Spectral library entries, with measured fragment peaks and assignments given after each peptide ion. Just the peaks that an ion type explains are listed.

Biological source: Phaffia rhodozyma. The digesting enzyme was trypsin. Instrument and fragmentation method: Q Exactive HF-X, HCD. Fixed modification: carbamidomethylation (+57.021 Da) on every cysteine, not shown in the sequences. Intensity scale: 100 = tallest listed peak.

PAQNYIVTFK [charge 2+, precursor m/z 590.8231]
120.081	67	imm(F)
129.102	55	y_1-H2O
130.086	47	y_1-NH3
136.076	49	imm(Y)
141.102	100	a_2
147.113	72	y_1
169.097	77	b_2
294.181	49	y_2
297.156	50	b_3
391.197	23	internal NYI
395.229	58	y_3
411.198	20	b_4
494.298	63	y_4
497.772	19	y_8-H2O++
574.263	27	b_5
607.381	24	y_5
770.443	30	y_6
884.486	52	y_7
1012.547	44	y_8
1083.583	57	y_9
Confidence in the match: 99%